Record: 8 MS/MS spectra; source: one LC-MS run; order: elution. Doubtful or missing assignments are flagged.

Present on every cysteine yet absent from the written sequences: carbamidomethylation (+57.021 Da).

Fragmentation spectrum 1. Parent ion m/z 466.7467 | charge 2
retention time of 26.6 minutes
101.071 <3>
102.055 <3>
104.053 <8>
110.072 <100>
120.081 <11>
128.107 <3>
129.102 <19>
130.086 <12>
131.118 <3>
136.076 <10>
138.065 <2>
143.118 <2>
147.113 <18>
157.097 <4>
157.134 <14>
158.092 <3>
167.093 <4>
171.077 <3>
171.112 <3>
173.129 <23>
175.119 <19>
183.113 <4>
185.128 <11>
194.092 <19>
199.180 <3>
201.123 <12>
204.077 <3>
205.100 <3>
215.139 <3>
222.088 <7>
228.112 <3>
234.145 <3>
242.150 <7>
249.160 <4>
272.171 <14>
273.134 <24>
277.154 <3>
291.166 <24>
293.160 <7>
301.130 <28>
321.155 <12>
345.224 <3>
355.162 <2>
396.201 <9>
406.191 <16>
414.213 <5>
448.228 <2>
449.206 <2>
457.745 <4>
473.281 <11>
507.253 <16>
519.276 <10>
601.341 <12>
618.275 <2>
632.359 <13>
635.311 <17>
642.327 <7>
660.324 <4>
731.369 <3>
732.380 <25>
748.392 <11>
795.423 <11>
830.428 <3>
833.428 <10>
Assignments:
147.113  y1 +K
234.145  y2 +S
291.166  y3 +G
406.191  y4 +N[Deamidated]
519.276  y5 +L
632.359  y6 +I
795.423  y7 +Y
301.130  b2 +HY
414.213  b3 +I
642.327  b5 +LN[Deamidated]
129.102  y1-H2O
130.086  y1-NH3
396.201  b3-H2O
273.134  a2
249.160  internal YI-CO
277.154  internal YI
110.072  immonium H
136.076  immonium Y
Peptide: HYILN[Deamidated]GSK, very high
Formula: C42H65N11O13
Explained intensity: 48%
Measured neutral mass: 931.479 Da

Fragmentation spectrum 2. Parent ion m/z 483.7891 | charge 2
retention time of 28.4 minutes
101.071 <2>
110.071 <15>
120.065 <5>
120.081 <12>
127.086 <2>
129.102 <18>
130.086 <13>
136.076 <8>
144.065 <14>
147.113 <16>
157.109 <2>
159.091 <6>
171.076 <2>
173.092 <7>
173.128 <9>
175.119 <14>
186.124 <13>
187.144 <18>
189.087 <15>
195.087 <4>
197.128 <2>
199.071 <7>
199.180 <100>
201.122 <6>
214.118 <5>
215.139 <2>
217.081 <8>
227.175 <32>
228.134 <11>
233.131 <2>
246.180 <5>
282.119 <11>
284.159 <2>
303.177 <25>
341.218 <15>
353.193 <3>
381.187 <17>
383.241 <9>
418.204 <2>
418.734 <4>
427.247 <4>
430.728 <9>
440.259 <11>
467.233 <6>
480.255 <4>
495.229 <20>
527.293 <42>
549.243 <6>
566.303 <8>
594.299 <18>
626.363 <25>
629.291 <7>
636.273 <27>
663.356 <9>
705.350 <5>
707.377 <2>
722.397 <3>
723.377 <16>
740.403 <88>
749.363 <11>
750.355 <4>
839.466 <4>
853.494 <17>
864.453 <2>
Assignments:
147.113  y1 +K
246.180  y2 +V
383.241  y3 +H
440.259  y4 +G
527.293  y5 +S
626.363  y6 +V
740.403  y7 +N
853.494  y8 +L
427.247  y8²⁺
227.175  b2 +LL
341.218  b3 +N
129.102  y1-H2O
130.086  y1-NH3
722.397  y7-H2O
723.377  y7-NH3
418.734  y8-NH3²⁺
199.180  a2
186.124  internal NV-CO
195.087  internal GH
214.118  internal NV
228.134  internal LN
282.119  internal SGH
381.187  internal VSGH
110.071  immonium H
Peptide: LLNVSGHVK, very high
Formula: C43H75N13O12
Explained intensity: 61%
Source protein: Protein-glutamine gamma-glutamyltransferase K (TGM1, P22735)
Protein positions: 666-674
Measured neutral mass: 965.564 Da

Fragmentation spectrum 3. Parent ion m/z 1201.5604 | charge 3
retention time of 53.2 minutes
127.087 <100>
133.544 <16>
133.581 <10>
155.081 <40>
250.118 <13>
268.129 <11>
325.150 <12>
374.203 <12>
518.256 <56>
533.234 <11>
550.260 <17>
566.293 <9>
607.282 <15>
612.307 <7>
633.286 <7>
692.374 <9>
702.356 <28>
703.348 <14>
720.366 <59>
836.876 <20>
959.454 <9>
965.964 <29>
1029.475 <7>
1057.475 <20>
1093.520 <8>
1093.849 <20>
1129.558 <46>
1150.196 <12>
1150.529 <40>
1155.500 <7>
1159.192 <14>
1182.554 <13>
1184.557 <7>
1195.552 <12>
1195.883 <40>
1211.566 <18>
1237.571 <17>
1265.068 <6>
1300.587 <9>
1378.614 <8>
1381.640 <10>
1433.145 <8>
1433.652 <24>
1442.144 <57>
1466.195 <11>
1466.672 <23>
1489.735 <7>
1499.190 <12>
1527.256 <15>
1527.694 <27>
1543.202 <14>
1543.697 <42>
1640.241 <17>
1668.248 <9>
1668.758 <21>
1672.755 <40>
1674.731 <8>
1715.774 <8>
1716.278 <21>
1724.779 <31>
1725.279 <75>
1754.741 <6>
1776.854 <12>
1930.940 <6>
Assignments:
374.203  y4
518.256  y6 +GS
633.286  y7 +D
959.454  y10 +P[Oxidation]GR
1129.558  y12 +GL
1672.755  y18
836.876  y18²⁺
1057.475  y22²⁺
1150.529  y24²⁺ +GE
1265.068  y27²⁺ +GTA
1300.587  y28²⁺ +A
1442.144  y31²⁺ +P[Oxidation]GL
1668.248  y36²⁺
1724.779  y37²⁺ +P[Oxidation]
1150.196  y37³⁺
1182.554  y38³⁺ +P
155.081  b2 +GP
268.129  b3 +P[Oxidation]
325.150  b4 +G
550.260  b6 +PQ
607.282  b7 +G
720.366  b8 +L
1489.735  b17
1930.940  b21
965.964  b21²⁺
1237.571  b27²⁺
1543.202  b33²⁺
1433.145  y31-H2O²⁺
1433.652  y31-NH3²⁺
1715.774  y37-H2O²⁺
1716.278  y37-NH3²⁺
250.118  b3-H2O
533.234  b6-NH3
702.356  b8-H2O
703.348  b8-NH3
127.087  a2
692.374  a8
1195.552  precursor-H2O³⁺
1195.883  precursor-NH3³⁺
566.293  internal P[Oxidation]GPQGL
1543.697  b33²⁺ M+1
1668.758  y36²⁺ M+1
1725.279  y37²⁺ M+1
Peptide: GPP[Oxidation]GPQGLP[Oxidation]GLAGTAGEP[Oxidation]GRDGNP[Oxidation]GSDGLP[Oxidation]GRDGSP[Oxidation]GGK, low
Measured neutral mass: 3601.659 Da

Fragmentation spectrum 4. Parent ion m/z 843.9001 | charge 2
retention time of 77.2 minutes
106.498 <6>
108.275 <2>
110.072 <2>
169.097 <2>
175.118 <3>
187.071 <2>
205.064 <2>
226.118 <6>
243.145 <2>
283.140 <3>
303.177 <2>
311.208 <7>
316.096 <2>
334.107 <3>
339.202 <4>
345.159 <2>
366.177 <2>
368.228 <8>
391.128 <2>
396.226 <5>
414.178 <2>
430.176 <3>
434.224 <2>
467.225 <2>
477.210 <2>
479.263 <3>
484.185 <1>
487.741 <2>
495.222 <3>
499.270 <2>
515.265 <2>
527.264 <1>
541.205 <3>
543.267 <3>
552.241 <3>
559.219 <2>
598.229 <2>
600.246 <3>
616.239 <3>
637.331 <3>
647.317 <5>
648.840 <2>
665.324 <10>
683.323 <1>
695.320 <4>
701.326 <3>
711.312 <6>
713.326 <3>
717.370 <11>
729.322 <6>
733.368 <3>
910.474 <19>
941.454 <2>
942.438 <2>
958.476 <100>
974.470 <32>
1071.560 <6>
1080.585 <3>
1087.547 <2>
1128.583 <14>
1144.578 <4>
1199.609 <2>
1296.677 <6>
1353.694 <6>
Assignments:
175.118  y1 +R
303.177  y3 +GA
717.370  y7
958.476  y10 +P[Oxidation]GA
1071.560  y11 +I
1128.583  y12 +G
1199.609  y13 +A
1296.677  y14 +P
648.840  y14²⁺
1353.694  y15 +G
187.071  b2 +GE
334.107  b3 +M[Oxidation]
391.128  b4 +G
559.219  b6 +PA
616.239  b7 +G
729.322  b8 +I
941.454  y10-NH3
316.096  b3-H2O
495.222  b6-CH4SO
541.205  b6-H2O
552.241  b7-CH4SO
598.229  b7-H2O
665.324  b8-CH4SO
711.312  b8-H2O
701.326  a8
169.097  internal PA
205.064  internal M[Oxidation]G
226.118  internal GPA
283.140  internal GPAG
339.202  internal PAGI
Peptide: GEM[Oxidation]GPAGIP[Oxidation]GAP[Oxidation]GLMGAR, low
Measured neutral mass: 1685.786 Da

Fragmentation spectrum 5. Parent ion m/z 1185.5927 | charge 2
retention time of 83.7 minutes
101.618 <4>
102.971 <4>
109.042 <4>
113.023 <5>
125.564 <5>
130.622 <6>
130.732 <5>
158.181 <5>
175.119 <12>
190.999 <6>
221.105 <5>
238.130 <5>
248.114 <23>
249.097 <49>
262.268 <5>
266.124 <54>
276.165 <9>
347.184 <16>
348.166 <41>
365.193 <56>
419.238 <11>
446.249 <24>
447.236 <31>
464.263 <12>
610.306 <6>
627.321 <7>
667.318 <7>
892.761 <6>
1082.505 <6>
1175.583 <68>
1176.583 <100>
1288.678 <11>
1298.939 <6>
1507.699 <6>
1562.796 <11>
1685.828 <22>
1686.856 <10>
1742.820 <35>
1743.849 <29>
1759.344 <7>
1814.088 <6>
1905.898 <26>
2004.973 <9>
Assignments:
175.119  y1 +R
276.165  y2 +T
1175.583  y10
1288.678  y11 +L
1685.828  y14 +PWN
1905.898  y16 +YG
2004.973  y17 +V
266.124  b2 +QH
365.193  b3 +V
464.263  b4 +V
627.321  b5 +Y
248.114  b2-H2O
249.097  b2-NH3
347.184  b3-H2O
348.166  b3-NH3
446.249  b4-H2O
447.236  b4-NH3
610.306  b5-NH3
667.318  b6-NH3
238.130  a2
1176.583  precursor-NH3²⁺
Peptide: QHVVYGPWNLPQSSYSHLTR at M+1, high
Formula: C108H157N31O30
Explained intensity: 76%
Source protein: Extracellular matrix protein 1 (ECM1, Q16610)
Protein positions: 186-205
Measured neutral mass: 2369.171 Da (M+1 peak)

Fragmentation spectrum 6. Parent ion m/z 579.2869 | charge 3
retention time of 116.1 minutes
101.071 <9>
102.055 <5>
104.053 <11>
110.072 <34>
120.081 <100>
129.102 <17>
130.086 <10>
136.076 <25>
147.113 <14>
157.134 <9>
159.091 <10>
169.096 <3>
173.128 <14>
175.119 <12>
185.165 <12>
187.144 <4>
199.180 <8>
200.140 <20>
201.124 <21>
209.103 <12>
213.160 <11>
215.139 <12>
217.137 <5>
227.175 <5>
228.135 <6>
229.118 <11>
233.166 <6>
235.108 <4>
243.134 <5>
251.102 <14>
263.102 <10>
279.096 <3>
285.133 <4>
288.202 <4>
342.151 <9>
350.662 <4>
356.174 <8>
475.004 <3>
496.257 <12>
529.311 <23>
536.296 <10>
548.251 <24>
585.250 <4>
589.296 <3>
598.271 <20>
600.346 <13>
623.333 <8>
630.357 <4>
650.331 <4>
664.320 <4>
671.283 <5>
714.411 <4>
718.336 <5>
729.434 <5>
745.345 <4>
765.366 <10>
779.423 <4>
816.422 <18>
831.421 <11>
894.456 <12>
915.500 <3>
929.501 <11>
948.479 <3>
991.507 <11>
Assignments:
147.113  y1 +K
623.333  y5
779.423  y7 +GV
894.456  y8 +N[Deamidated]
991.507  y9 +P
496.257  y9²⁺
209.103  b2 +AH
356.174  b3 +F
598.271  b5 +QN
745.345  b6 +F
129.102  y1-H2O
130.086  y1-NH3
548.251  b10-H2O²⁺
585.250  internal PN[Deamidated]GVTD
101.071  immonium Q
110.072  immonium H
120.081  immonium F
Peptide: AHFQNFPN[Deamidated]GVTDFIK, very high
Formula: C81H114N20O23
Explained intensity: 43%
Source protein: Transportin-1 (TNPO1, Q92973)
Protein positions: 86-100
Measured neutral mass: 1734.839 Da

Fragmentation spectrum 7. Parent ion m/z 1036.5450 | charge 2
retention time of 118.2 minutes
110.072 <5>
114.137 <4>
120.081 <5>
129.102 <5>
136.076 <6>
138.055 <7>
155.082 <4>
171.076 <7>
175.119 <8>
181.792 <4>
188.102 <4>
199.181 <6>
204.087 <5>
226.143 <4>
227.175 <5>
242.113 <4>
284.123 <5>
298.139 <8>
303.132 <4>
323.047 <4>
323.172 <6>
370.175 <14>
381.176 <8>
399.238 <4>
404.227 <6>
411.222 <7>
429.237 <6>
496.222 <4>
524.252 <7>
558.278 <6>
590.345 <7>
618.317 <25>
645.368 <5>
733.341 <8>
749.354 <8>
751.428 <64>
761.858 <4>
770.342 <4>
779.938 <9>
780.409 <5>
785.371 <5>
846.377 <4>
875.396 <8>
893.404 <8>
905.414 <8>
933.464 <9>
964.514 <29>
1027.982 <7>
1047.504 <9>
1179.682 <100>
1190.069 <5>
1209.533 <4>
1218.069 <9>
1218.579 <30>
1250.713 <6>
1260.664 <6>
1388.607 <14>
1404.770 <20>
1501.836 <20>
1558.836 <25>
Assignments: none
Peptide: unidentified
Measured neutral mass: 2071.075 Da

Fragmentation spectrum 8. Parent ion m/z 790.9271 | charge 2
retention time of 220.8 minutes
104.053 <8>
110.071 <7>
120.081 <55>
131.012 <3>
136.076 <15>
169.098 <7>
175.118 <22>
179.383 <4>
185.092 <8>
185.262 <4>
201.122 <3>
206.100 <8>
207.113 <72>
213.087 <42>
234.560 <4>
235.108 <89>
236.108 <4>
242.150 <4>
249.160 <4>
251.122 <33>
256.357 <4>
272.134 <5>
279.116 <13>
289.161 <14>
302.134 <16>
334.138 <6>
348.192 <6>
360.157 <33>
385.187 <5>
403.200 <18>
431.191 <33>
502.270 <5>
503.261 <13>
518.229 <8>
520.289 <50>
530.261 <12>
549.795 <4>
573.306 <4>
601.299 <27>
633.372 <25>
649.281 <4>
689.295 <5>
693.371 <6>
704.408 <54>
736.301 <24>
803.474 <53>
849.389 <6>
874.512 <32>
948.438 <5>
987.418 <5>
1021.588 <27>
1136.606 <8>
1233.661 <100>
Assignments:
175.118  y1 +R
520.289  y4 +PTF
633.372  y5 +I
704.408  y6 +A
803.474  y7 +V
874.512  y8 +A
1021.588  y9 +F
1136.606  y10 +D
1233.661  y11 +P
235.108  b2 +SF
348.192  b3 +I
502.270  y4-H2O
503.261  y4-NH3
207.113  a2
185.092  internal PD-CO
213.087  internal PD
242.150  internal AVA
334.138  internal DFA
360.157  internal PDF
431.191  internal PDFA
530.261  internal PDFAV
601.299  internal PDFAVA
120.081  immonium F
Peptide: SFIPDFAVAIPTFR, very high
Formula: C77H113N17O19
Explained intensity: 76%
Source protein: Collagen alpha-3(VI) chain (COL6A3, P12111)
Protein positions: 1179-1192
Measured neutral mass: 1579.840 Da

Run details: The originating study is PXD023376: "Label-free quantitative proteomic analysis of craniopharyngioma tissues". The sample analysed here came from Homo sapiens. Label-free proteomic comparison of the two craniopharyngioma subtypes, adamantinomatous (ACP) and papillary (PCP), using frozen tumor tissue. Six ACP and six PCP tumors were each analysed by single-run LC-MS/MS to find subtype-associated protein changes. Enzyme used for proteolysis: trypsin. Spectra were recorded on Q Exactive Plus using HCD fragmentation.